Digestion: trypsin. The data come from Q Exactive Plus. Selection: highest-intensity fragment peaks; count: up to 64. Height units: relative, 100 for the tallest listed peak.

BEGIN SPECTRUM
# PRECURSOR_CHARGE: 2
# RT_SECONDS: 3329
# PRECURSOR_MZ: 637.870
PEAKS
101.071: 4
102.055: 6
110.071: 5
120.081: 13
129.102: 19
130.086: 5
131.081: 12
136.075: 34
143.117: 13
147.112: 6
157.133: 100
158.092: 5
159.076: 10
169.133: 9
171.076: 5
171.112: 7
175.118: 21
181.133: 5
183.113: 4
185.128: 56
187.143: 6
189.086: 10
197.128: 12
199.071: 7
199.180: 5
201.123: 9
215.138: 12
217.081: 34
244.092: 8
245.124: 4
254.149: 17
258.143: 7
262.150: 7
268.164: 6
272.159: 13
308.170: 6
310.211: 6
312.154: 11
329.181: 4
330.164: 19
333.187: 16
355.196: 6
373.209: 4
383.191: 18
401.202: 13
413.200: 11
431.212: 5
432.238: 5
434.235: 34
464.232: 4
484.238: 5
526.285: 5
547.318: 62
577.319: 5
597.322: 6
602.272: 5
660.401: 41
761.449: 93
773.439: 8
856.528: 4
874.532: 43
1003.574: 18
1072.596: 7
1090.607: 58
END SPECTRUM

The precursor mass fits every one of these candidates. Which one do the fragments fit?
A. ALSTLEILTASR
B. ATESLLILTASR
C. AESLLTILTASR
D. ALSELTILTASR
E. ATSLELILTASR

Answer D: ALSELTILTASR. Matching b and y ions: 11 for A, 6 for B, 9 for C, 13 for D and 7 for E.

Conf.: 99%
Identified fragments: a2 157.133, y7 761.449, y5 547.318, y10 1090.607, b2 185.128, y8 874.532, y6 660.401, y4 434.235, internal SE 217.081, y1 175.118, internal LSE 330.164, b4-H2O 383.191, y9 1003.574, b3-H2O 254.149, y3 333.187, b3 272.159, b4 401.202, internal AS-CO 131.081, internal LT-H2O 197.128, internal LT 215.138, internal LSE-H2O 312.154, internal AS 159.076, internal SE-CO 189.086, internal LS 201.123, y10-H2O 1072.596, internal SE-H2O 199.071, y2 262.150, Imm-E 102.055, b6-H2O 597.322, internal LT-CO 187.143, internal SELT 431.212, y1-NH3 158.092, y8-H2O 856.528, a4 373.209, internal LS-H2O 183.113, y2-NH3 245.124